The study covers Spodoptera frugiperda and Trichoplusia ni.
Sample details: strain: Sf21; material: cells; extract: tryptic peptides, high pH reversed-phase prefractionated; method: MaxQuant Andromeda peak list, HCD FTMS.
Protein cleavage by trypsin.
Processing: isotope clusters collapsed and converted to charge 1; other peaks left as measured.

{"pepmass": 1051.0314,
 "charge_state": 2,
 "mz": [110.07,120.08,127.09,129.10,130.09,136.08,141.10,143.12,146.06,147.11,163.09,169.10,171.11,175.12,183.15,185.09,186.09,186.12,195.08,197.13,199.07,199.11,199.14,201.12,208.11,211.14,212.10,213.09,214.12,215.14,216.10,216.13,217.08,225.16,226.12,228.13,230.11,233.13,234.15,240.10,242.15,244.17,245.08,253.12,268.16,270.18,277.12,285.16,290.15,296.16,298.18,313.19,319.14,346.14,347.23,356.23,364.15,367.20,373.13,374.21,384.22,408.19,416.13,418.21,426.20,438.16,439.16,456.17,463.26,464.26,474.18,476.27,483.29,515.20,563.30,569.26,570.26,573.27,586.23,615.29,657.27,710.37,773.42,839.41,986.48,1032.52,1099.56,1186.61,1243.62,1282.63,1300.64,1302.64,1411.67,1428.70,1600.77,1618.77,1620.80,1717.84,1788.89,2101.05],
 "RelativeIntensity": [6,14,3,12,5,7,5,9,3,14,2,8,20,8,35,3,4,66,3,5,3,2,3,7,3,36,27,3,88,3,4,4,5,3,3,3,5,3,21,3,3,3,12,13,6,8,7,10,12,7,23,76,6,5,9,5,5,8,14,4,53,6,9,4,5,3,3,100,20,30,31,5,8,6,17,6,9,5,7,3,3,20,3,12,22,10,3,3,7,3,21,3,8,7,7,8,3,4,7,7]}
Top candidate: NVVAVW[+3.9949]QGGSIFEFSEISK
ID confidence: very likely
Modifications: oxidation to kynurenine on W6
Calculated mass: 2100.0528 Da
Share of listed intensity explained: 54%
Neutral mass: 2100.048 Da
Residues the ladder does not order: N1-V2, S10-I11
Marked peaks:
120.08 immonium F
129.10 y1-H2O
130.09 y1-NH3
143.12 VA-CO internal
147.11 y1
171.11 VA internal
186.09 QG internal
186.12 a2
199.07 SE-H2O internal
199.14 VV internal
201.12 SI internal
214.12 b2
216.13 y2-H2O
217.08 SE internal
234.15 y2
270.18 VVA internal
277.12 FE internal
290.15 VW[+3.9949] internal
296.16 b3-NH3
313.19 b3
319.14 W[+3.9949]Q internal
346.14 EFS-H2O internal
347.23 y3
356.23 a4
364.15 EFS internal
367.20 b4-NH3
384.22 b4
418.21 VW[+3.9949]Q internal
476.27 y4
483.29 b5
563.30 y5
710.37 y6
839.41 y7
986.48 y8
1186.61 y10
1243.62 y11
1282.63 y12-H2O
1300.64 y12
1411.67 y13-NH3
1428.70 y13
1600.77 y14-H2O
1618.77 y14
1717.84 y15
1788.89 y16
2101.05 precursor